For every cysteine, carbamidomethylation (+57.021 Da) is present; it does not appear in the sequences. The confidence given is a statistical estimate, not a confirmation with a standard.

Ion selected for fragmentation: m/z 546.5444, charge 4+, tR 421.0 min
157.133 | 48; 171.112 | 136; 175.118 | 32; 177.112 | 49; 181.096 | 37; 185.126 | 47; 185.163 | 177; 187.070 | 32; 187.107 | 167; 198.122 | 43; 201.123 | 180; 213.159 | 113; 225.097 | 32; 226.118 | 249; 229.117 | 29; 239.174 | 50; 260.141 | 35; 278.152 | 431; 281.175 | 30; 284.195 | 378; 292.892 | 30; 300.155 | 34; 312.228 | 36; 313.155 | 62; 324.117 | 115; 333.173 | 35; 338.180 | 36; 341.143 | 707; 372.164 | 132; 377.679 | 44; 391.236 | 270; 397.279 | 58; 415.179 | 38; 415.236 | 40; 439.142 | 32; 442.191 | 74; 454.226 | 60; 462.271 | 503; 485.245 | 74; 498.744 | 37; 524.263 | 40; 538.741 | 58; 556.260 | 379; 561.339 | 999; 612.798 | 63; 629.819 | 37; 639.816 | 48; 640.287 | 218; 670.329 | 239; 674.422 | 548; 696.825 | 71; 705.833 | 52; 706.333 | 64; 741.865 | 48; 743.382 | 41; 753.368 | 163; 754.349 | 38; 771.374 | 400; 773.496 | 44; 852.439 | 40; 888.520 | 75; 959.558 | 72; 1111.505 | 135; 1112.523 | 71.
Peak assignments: 278.152 y2, 391.236 y3, 462.271 y4, 561.339 y5, 281.175 y5++, 674.422 y6, 773.496 y7, 888.520 y8, 959.558 y9, 372.164 b3, 485.245 b4, 670.329 b6, 771.374 b7, 498.744 b9++, 1111.505 b10, 556.260 b10++, 612.798 b11++, 705.833 b13++, 260.141 y2-H2O, 524.263 b5-H2O, 753.368 b7-H2O, 754.349 b7-NH3, 377.679 b7-NH3++, 639.816 b12-NH3++, 696.825 b13-H2O++, 852.439 b16-H2O++, 743.382 a7, 157.133 int(IA-CO), 171.112 int(LG), 185.126 int(IA), 185.163 int(VI-CO), 187.070 int(AD), 198.122 int(PQ-CO), 201.123 int(DI-CO), 213.159 int(VI), 225.097 int(SH), 226.118 int(PQ), 229.117 int(DI), 284.195 int(IVA), 300.155 int(DIA), 312.228 int(VIV), 338.180 int(SHL), 341.143 int(PQD), 397.279 int(IVAL), 415.179 int(DIAD), 415.236 int(VALM), 442.191 int(TPQD), 454.226 int(PQDI), 640.287 int(PQDIAD), 706.333 b13++ isotope
Sequences that fit:
1. FSHLGQTPQDIADVIVALMK, 99%
Formula: C98H159N25O29S
Precursor error: +1.3 ppm
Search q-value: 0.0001
Protein: Retinol dehydrogenase 8 (TRIADDRAFT_63470, B3RJC7)
Residues: 227-246

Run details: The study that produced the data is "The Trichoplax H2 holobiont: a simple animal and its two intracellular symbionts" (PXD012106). Organism: Trichoplax sp. H2. The sample: material: whole animals. Enzyme: trypsin. MS2 spectra: HCD, acquired on Q Exactive.